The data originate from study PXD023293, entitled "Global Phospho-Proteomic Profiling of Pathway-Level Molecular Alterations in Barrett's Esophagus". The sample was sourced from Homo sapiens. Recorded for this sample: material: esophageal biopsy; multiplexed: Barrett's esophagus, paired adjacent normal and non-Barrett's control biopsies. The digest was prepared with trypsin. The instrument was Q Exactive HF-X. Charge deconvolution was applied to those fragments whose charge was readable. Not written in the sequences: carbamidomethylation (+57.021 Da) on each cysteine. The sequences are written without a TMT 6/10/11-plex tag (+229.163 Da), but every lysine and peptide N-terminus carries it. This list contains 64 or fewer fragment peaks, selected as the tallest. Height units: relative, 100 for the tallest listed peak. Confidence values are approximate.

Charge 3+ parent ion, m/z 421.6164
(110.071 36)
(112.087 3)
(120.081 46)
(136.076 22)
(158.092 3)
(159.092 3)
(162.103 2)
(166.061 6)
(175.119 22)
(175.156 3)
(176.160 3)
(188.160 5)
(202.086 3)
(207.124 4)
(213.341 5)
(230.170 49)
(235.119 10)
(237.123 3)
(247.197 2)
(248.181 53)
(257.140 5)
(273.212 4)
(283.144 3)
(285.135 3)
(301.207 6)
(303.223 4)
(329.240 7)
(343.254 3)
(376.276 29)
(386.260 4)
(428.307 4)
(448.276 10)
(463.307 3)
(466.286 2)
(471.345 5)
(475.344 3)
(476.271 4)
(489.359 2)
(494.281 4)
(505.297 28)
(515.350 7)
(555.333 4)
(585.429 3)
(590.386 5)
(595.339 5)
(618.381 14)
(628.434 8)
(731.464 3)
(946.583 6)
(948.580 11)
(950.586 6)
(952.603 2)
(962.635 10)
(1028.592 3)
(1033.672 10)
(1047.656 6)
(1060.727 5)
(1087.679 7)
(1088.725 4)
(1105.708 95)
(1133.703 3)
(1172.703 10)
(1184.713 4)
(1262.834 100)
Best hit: AFGILKR [near certain, 99%]
PTMs: only the fixed ones; Molecular formula: C54[13C]8H105N13[15N]2O12; Calculated monoisotopic mass: 1261.8276 Da; Precursor error: -0.2 ppm; Bond coverage: 6 of 6; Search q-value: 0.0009; Taxon: Homo sapiens; Neutral mass: 1261.827 Da; Residues whose order the peaks leave open: none
Peaks accounted for: 112.087 (imm. R-NH3), 120.081 (imm. F), 158.092 (y1-NH3+), 175.119 (y1+), 230.170 (tag ion), 273.212 (a1+), 301.207 (b1+), 448.276 (b2+), 505.297 (b3+), 515.350 (y2-NH3+), 590.386 (a4+), 618.381 (b4+), 628.434 (y3-NH3+), 731.464 (b5+), 962.635 (y6+), 1060.727 (a6+), 1088.725 (b6+), 1262.834 (p+)